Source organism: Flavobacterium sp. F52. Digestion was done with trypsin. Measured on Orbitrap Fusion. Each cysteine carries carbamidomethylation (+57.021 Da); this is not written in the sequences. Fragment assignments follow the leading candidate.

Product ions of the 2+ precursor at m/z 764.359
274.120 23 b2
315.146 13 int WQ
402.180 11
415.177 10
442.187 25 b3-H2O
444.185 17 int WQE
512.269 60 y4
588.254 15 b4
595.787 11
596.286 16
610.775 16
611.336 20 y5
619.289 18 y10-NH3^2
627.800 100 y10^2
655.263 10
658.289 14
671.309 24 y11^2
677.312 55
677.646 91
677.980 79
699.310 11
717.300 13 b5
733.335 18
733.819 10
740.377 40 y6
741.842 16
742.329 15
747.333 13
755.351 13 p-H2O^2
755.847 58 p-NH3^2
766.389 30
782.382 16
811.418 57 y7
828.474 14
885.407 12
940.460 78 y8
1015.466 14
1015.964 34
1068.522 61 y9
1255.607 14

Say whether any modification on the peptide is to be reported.
Modifications to report: none.

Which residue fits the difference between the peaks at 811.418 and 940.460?
The residue mass of glutamate (E) is 129.043, which matches the gap of 129.042.

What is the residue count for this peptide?
The peptide is 12 residues long.

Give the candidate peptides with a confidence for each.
{"WSWQEAEVTTYK": "99%"}

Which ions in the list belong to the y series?
y4, y5, y6, y7, y8, y9, y10 and y11.